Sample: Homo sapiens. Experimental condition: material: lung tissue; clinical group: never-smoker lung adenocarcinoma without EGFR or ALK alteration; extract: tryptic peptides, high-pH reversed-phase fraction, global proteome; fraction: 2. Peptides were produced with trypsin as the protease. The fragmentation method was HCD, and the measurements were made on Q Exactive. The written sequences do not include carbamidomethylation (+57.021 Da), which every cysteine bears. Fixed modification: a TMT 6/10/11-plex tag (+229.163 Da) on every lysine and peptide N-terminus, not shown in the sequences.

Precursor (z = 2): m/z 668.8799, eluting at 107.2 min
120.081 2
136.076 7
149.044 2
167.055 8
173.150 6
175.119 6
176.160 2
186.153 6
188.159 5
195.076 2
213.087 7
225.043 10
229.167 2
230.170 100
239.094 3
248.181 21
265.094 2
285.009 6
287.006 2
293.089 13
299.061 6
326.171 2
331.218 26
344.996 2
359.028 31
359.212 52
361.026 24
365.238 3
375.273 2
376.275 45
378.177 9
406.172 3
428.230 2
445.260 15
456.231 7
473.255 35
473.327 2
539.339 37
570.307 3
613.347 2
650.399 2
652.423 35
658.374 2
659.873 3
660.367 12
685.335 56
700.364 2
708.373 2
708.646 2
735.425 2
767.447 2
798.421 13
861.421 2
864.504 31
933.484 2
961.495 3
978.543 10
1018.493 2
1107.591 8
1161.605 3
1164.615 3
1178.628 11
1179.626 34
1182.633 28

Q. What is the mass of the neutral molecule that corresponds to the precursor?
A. 1335.745 Da. Working: subtract the proton mass 1.00728 from the m/z, then multiply by 2.

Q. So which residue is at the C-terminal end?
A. K = lysine.

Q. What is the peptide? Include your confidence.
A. ENPDIYK
Probability correct: 99%

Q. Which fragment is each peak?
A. imm(Y) 136.076; int(PD) 213.087; tag ion 230.170; int(PDI) 326.171; a(1) 331.218; b(1) 359.212; y(1) 376.275; a(2) 445.260; b(2)-NH3 456.231; b(2) 473.255; y(2) 539.339; b(3) 570.307; y(3) 652.423; parent-H2O++ 659.873; parent-NH3++ 660.367; b(4) 685.335; y(4) 767.447; b(5) 798.421; y(5) 864.504; y(6) 978.543

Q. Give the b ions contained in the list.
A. b1, b2, b3, b4 and b5.

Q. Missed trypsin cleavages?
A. Count: 0.

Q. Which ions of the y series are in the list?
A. y1, y2, y3, y4, y5 and y6.